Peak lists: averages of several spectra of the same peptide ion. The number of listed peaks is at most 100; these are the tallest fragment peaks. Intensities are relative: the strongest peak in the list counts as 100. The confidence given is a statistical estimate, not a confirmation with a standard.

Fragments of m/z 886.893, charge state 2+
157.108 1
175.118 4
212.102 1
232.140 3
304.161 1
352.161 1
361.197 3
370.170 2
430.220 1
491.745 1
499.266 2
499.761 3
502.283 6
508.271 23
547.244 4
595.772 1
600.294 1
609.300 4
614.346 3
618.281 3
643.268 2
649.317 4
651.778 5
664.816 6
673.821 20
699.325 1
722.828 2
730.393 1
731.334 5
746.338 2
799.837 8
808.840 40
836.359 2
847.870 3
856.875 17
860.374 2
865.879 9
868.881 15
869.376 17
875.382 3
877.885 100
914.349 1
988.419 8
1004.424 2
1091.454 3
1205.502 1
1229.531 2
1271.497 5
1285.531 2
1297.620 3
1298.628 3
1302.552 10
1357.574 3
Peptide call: Q(-17.03)AEDESDREVEGGRGR
P(correct): 99%
PTMs: cyclisation to pyroglutamate on Q1 | Chemical formula: C68H109N25O31 | Source protein: Translation initiation factor IF-2 (infB, P0A705) | Residues the ladder does not order: Q1-E3, S6-D7, V10-E11, G12-R14
Peaks accounted for: {"y1-H2O": 157.108, "y1": 175.118, "y2": 232.140, "y8++": 430.220, "y9-H2O++": 499.266, "y9-NH3++": 499.761, "y5": 502.283, "y9++": 508.271, "y11-H2O++": 600.294, "y11++": 609.300, "y12-H2O++": 664.816, "y12++": 673.821, "y13-NH3++": 722.828, "y7": 730.393, "y13++": 731.334, "b15++": 799.837, "parent-H2O++": 877.885, "b8": 914.349, "b11": 1271.497}

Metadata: Organism of origin: Escherichia coli. Fragmentation = HCD.